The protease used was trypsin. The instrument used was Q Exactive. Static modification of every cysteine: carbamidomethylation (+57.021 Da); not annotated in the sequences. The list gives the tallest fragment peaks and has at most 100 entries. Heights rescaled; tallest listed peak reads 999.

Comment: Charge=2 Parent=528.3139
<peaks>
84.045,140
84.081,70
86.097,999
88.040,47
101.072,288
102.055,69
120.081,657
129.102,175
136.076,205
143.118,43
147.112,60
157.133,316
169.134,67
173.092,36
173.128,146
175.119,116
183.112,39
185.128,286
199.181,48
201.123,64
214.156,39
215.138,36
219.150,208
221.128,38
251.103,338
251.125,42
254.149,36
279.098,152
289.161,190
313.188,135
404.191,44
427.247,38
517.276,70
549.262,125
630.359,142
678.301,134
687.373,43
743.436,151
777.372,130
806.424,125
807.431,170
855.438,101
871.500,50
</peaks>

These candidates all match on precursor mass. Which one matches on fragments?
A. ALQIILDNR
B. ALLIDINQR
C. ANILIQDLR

A; ALQIILDNR.

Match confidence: almost certain
Ions assigned: 84.045 imm. Q-NH3; 86.097 imm. L/I; 88.040 imm. D; 101.072 imm. Q; 157.133 a2; 175.119 y1; 185.128 b2; 289.161 y2; 313.188 b3; 404.191 y3; 427.247 y7-H2O 2+; 517.276 y4; 630.359 y5; 743.436 y6; 871.500 y7